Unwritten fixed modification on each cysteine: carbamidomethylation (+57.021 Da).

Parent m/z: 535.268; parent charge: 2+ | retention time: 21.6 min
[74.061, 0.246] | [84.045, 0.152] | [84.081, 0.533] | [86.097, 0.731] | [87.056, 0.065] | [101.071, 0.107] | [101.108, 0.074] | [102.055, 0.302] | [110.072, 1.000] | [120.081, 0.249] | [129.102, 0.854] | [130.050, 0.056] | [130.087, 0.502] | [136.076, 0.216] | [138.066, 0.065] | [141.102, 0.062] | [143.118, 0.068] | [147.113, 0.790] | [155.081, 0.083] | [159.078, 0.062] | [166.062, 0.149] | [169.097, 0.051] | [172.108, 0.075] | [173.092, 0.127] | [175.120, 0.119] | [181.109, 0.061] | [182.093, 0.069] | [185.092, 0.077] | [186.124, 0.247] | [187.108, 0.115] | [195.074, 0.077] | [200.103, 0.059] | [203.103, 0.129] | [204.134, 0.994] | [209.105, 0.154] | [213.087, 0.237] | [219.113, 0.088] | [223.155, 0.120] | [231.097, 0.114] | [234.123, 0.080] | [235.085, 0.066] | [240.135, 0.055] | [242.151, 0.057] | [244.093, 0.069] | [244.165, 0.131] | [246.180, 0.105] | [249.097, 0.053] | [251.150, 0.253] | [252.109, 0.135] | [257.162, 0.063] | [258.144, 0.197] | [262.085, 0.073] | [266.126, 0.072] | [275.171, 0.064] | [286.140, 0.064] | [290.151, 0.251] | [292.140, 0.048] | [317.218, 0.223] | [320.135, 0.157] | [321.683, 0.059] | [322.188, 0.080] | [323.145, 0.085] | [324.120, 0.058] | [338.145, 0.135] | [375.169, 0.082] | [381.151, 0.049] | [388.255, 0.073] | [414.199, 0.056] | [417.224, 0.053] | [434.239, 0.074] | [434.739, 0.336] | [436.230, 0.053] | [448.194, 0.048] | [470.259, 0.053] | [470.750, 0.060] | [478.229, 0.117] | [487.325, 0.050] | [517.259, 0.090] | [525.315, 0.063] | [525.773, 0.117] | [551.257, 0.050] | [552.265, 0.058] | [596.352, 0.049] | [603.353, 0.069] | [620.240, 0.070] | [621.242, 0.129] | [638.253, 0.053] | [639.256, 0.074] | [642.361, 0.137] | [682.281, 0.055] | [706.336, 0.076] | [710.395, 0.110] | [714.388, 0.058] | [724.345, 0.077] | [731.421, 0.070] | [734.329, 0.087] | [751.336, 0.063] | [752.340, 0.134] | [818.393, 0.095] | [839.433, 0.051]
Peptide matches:
* (ac)-STENAHLQK (confidence 0.99)
Modifications: acetylation on the N-terminus
Formula: C44H72N14O17
Calculated monoisotopic mass: 1068.5200 Da
Matched intensity: 46%
Bonds covered: 8 of 8
Organism: Caenorhabditis elegans
Order not fixed by the main ion series: none
What each peak is: immonium T 74.061 | immonium E-H2O 84.045 | immonium K-NH3 84.081 | immonium L/I 86.097 | immonium N 87.056 | immonium Q 101.071 | immonium K 101.108 | a1 102.055 | immonium H 110.072 | y1-H2O 129.102 | b1 130.050 | y1-NH3 130.087 | y1 147.113 | a2 203.103 | b2-H2O 213.087 | b2 231.097 | y2-H2O 257.162 | y2-NH3 258.144 | y2 275.171 | AHL internal 322.188 | NAH internal 323.145 | y3 388.255 | NAHL internal 436.230 | y8²⁺ 470.750 | y4 525.315 | y5 596.352 | b6 682.281 | y6 710.395 | y7 839.433

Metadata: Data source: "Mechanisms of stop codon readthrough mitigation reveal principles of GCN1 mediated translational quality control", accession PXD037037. Organisms in this study: Caenorhabditis elegans and Homo sapiens. Enzymatic digestion was performed using trypsin. Instrument used: Q Exactive HF. Fragmentation used: HCD.